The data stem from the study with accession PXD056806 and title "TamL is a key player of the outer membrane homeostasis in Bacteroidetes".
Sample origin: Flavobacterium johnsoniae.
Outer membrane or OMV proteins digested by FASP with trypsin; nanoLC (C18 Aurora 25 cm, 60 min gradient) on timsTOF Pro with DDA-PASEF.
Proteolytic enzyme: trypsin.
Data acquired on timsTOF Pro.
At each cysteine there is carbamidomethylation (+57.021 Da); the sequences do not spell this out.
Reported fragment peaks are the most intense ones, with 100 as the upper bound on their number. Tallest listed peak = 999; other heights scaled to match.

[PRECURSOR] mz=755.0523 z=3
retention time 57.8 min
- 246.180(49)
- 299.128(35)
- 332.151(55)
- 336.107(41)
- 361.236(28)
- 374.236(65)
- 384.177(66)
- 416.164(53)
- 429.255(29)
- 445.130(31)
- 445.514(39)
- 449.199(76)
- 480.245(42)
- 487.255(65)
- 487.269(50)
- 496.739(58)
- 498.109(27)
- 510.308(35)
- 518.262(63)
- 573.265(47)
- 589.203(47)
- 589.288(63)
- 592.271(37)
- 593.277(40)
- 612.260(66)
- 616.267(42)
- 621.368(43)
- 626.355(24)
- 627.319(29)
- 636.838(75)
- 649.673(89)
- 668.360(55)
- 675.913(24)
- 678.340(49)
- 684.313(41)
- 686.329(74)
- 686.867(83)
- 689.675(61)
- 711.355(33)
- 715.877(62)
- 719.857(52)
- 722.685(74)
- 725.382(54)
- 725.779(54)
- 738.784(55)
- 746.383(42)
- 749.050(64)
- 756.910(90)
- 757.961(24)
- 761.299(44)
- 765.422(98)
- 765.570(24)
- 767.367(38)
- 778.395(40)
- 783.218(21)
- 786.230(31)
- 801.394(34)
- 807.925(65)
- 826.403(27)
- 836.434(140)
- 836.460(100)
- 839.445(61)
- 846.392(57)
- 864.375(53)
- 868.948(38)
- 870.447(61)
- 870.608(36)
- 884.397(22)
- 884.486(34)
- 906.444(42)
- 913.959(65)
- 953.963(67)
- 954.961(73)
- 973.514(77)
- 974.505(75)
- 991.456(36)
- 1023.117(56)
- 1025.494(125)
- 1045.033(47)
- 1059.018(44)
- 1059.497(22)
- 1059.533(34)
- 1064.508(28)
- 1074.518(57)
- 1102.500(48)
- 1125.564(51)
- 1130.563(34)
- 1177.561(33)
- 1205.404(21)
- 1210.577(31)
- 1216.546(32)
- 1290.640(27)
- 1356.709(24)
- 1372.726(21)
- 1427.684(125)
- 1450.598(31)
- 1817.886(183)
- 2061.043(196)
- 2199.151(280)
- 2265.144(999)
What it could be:
1) TTNKM(ox)GELTANLHAYIDQVK [confident]
Modifications: oxidation on M5
Monoisotopic mass: 2262.1314 Da
Share of listed intensity explained: 24%
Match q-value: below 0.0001
Species: Flavobacterium johnsoniae
Neutral mass: 2262.135 Da
Order taken from the database: K4-M5, E7-L8, A10-N11, Y15-D17
What each peak is: 2061.043 y_18, 836.434 y_15++, 1427.684 b_13, 836.460 y_7, 765.422 y_6, 649.673 y_17+++, 686.867 y_12++, 973.514 y_8, 374.236 y_3, 487.255 y_8++, 807.925 y_14++, 749.050 p-H2O+++, 589.288 b_11++, 496.739 b_9++, 246.180 y_2, 678.340 y_12-NH3++, 761.299 b_7-NH3, 1059.018 b_19++, 592.271 b_5, 1177.561 b_11, 1290.640 b_12, 1372.726 y_12